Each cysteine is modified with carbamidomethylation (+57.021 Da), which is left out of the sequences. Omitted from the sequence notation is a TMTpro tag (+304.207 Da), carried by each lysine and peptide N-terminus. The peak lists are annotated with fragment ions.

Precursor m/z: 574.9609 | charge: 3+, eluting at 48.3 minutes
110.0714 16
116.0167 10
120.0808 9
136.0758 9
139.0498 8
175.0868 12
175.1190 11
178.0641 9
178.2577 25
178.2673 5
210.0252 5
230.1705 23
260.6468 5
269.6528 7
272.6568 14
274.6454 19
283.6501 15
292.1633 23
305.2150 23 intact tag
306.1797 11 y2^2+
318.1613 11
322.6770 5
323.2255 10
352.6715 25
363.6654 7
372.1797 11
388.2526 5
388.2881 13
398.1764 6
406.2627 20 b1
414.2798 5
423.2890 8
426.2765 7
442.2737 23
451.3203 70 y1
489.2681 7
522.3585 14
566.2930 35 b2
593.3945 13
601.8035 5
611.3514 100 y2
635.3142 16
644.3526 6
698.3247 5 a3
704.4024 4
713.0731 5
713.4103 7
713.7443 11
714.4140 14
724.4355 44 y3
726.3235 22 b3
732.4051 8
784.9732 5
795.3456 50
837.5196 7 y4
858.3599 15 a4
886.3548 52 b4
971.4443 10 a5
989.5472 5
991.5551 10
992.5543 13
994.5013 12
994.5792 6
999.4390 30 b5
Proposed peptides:
#1 TCCCLLCK - near certain, 99%
Modified residues: only the fixed ones; Formula: C58[13C]14H125N15[15N]4O20S4; Theoretical neutral mass: 1721.8582 Da; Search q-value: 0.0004; Source protein: Collagen alpha-6(VI) chain (Col6a6, Q8C6K9); Neutral mass: 1721.861 Da; Stretches of unproven order: none

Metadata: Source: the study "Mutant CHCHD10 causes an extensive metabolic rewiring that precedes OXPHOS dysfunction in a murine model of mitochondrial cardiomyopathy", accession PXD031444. organism=Mus musculus. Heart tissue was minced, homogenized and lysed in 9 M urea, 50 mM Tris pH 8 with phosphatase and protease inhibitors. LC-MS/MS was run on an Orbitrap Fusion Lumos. Conditions of this sample: material: heart. Cleavage enzyme: trypsin. Instrument: Orbitrap Fusion Lumos (fragmentation by HCD).